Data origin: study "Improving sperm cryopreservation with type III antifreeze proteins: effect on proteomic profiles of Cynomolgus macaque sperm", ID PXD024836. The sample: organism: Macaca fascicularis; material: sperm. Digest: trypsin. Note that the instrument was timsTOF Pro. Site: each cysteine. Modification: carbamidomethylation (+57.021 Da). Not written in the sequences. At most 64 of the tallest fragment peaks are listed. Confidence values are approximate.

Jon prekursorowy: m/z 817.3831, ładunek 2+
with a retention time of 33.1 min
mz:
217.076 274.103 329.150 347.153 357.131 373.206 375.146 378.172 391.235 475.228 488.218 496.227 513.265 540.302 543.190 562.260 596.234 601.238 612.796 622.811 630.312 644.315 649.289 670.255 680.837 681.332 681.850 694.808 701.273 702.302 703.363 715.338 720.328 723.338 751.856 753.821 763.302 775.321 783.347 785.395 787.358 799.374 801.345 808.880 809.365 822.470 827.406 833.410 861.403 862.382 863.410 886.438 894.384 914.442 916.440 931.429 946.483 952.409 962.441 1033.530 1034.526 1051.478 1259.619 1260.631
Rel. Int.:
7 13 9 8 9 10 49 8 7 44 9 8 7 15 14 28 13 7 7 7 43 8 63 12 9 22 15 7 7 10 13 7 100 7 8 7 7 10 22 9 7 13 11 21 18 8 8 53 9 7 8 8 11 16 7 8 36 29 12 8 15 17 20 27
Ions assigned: 274.103 b3, 347.153 a4, 375.146 b4, 378.172 y3, 475.228 y4, 540.302 internal PESLL, 562.260 y5, 601.238 b6, 630.312 y12^2+, 649.289 y6, 670.255 b7-H2O, 680.837 y13^2+, 720.328 y7, 783.347 b8-H2O, 801.345 b8, 833.410 y8, 886.438 a9, 914.442 b9, 946.483 y9, 1033.530 y10, 1259.619 y12, 1260.631 y12 isotope
Call: ASDTPESLLASSPACK
Confidence: confident
Explained intensity: 58%
Cleavages seen: 10 of 15
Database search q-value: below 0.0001
Observed mass: 1632.752 Da
Order taken from the database: A1-D3, P5-E6, A14-K16